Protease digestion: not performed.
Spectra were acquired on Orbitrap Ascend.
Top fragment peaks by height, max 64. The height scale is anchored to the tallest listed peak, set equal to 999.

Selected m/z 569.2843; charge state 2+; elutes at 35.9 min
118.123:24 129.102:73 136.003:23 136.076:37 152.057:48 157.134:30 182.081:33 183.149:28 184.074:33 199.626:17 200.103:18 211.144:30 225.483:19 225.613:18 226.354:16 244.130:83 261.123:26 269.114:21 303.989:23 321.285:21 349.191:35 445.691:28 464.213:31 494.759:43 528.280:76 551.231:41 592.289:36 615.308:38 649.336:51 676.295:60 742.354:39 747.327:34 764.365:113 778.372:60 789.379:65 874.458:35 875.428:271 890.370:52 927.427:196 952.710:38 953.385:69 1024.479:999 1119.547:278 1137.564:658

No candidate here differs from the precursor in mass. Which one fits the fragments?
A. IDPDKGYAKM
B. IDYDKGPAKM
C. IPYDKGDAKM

C, IPYDKGDAKM. The b and y ion matches total 4 for A, 4 for B and 10 for C.

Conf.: high
Assigned peaks: 1024.479 is y9, 1137.564 is precursor, 927.427 is y8, 764.365 is y7, 244.130 is DK internal, 789.379 is b7, 676.295 is PYDKGD internal, 649.336 is y6, 494.759 is b9²⁺, 136.076 is Imm-Y, 349.191 is y3, 747.327 is y7-NH3, 464.213 is y4, 211.144 is b2, 183.149 is a2, 261.123 is y5²⁺